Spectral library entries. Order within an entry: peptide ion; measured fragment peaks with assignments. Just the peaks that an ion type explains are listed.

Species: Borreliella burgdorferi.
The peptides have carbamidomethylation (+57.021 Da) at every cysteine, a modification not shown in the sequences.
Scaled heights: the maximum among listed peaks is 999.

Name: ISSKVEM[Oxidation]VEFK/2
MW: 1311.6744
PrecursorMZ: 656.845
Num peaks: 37
120.081 170 imm(F)
129.102 999 y1-H2O+
130.086 198 y1-NH3+
147.113 384 y1+
173.128 215 a2+
183.113 87 b2-H2O+
198.124 97 int. SK-H2O
201.123 138 b2+
216.134 370 int. SK
276.171 94 y2-H2O+
294.181 617 y2+
303.167 105 int. SSK
376.154 100 int. VEM[Oxidation]
405.213 110 y3-H2O+
423.224 111 y3+
497.309 124 b5-H2O+
513.271 152 y8++
515.320 133 b5+
522.293 114 y4+
524.789 89 y9-CH4SO++
556.787 247 y9++
568.303 148 y10-CH4SO++
600.304 455 y10++
605.331 102 y5-CH4SO+
624.847 278 precursor-CH4SO++
644.363 87 b6+
669.327 102 y5+
734.373 288 y6-CH4SO+
798.371 379 y6+
833.441 522 y7-CH4SO+
897.440 630 y7+
961.539 85 y8-CH4SO+
1025.533 114 y8+
1048.569 211 y9-CH4SO+
1112.566 175 y9+
1135.600 149 y10-CH4SO+
1199.600 180 y10+
Reliability: high